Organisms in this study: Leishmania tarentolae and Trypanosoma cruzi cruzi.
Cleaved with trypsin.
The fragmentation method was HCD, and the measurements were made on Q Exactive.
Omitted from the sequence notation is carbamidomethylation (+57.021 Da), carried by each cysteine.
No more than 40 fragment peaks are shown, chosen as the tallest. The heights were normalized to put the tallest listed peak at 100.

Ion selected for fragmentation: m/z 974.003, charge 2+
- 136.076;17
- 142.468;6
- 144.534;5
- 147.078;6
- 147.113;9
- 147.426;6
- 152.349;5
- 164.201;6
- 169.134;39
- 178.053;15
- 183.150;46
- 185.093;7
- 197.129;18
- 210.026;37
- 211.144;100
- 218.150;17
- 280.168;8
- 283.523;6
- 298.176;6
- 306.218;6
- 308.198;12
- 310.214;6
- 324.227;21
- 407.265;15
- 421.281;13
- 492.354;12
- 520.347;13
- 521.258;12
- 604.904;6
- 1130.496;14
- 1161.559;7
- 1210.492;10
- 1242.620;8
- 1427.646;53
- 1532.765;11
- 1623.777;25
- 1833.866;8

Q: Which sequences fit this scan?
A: IPLPVPSIWMYESTDAK - almost certain, 99%

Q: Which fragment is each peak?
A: Y immonium at 136.08; y1 at 147.11; internal-PV-CO at 169.13; a2 at 183.15; internal-PS at 185.09; internal-PV at 197.13; b2 at 211.14; y2 at 218.15; internal-PSI-H2O at 280.17; internal-PSI at 298.18; b3-H2O at 306.22; internal-PLP at 308.20; internal-LPV at 310.21; b3 at 324.23; internal-PLPV at 407.27; b4 at 421.28; a5 at 492.35; b5 at 520.35; y5 at 521.26; y12 at 1427.65; y14 at 1623.78